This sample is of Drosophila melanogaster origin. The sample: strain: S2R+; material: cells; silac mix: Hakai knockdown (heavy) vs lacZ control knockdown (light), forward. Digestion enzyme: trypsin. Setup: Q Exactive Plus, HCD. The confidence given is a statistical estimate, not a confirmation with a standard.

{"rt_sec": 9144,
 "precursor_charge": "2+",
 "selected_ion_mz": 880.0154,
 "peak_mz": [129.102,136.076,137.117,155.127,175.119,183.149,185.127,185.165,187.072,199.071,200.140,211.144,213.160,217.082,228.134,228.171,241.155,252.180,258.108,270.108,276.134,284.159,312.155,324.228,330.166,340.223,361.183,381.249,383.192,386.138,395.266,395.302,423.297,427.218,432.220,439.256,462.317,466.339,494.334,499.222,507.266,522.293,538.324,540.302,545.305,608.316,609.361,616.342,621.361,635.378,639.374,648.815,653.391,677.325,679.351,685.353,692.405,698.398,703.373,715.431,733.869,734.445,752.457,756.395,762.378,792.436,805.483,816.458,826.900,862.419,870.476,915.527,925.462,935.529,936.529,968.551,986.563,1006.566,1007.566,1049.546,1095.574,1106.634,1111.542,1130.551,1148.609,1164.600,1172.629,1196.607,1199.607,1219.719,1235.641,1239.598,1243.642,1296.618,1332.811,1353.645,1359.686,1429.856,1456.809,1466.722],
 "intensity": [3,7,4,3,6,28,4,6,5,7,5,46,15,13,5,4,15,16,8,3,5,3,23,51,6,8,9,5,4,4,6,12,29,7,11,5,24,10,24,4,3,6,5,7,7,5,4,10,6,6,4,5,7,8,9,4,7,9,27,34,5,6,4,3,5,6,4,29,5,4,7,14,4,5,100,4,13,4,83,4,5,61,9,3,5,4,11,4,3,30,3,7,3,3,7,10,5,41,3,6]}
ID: DTIPLLVAPFTEPLPK[Label:13C(6)15N(2)]
P(correct): 99%
Alternative assignments: none close
Calculated mass: 1758.0059 Da; Precursor error: +5.9 ppm; Matched intensity: 62%; Precursor neutral mass: 1758.016 Da
Annotated peaks: 137.117 y1-H2O, 155.127 y1, 183.149 int IP-CO, 185.165 int LV-CO, 199.071 b2-H2O, 211.144 int IP, 213.160 int LV, 217.082 b2, 252.180 y2, 312.155 b3-H2O, 324.228 int IPL, 330.166 b3, 381.249 int LVAP, 423.297 int PLLV, 427.218 b4, 462.317 y4, 494.334 int PLLVA, 522.293 b5-H2O, 540.302 b5, 545.305 y10-NH3++, 635.378 b6-H2O, 653.391 b6, 685.353 int PFTEPL, 692.405 y6, 715.431 y13++, 734.445 b7-H2O, 752.457 b7, 805.483 b8-H2O, 936.529 y8, 1007.566 y9, 1106.634 y10, 1219.719 y11, 1332.811 y12, 1429.856 y13